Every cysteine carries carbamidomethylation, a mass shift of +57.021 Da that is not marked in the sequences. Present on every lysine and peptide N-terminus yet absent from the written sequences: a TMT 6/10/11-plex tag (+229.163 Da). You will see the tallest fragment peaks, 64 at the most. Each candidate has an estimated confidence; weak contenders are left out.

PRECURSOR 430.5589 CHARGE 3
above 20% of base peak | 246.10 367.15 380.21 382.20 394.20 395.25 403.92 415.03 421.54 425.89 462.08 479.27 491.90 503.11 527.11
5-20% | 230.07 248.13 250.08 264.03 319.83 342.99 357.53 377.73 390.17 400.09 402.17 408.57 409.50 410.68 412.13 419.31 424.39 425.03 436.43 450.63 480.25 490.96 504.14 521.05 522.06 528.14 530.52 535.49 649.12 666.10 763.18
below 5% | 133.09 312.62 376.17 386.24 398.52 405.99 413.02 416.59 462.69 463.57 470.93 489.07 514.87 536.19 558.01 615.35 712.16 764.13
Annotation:
ion	m/z
y3	390.17
y4	503.11
y5	666.10
y6	763.18
y6^2	382.20
y7^2	462.08
b1	367.15
b2	527.11
b2^2	264.03
b4^2	394.20
b5^2	450.63
precursor-H2O^3	424.39
y4 isotope	504.14
b2 isotope	528.14
y6 isotope	764.13
Putative IDs: {"HCPYINTR": 0.98}
Mods: only the fixed ones | Formula: C53[13C]4H89N16[15N]O15S | Calculated monoisotopic mass: 1288.6549 Da | Share of listed intensity explained: 32% | Cleavages seen: 5 of 7 | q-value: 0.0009 | Residues whose order the peaks leave open: N6-R8

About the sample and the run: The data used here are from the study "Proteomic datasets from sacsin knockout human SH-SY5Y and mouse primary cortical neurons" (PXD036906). Sample: Mus musculus. Protein digestion was performed with trypsin. Which fragmentation method? CID. Low-resolution MS/MS; allow 0.5 m/z on fragment masses.